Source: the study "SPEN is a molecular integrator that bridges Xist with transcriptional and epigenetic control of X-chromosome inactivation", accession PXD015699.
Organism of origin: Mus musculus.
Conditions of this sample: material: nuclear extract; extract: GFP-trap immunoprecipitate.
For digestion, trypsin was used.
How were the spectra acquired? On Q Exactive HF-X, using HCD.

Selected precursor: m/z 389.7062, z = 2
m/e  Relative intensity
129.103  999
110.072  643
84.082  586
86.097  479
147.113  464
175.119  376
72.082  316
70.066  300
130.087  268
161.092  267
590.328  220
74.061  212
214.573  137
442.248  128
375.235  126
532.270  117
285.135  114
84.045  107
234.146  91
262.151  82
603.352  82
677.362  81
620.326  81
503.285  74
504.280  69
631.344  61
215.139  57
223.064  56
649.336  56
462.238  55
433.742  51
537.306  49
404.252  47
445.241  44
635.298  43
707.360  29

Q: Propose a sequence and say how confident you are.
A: TSSQLSR
Match confidence: 0.99

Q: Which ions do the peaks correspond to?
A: y(1) at 175.119, y(2) at 262.151, y(3) at 375.235, y(5) at 590.328, y(6) at 677.362, a(1) at 74.061, a(2) at 161.092, immonium Q-17 at 84.045, immonium L/I at 86.097

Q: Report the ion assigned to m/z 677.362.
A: At m/z 677.362: y(6), corresponding to the last 6 residues (SSQLSR), charge 1+.

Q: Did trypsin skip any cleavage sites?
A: Missed sites: 0.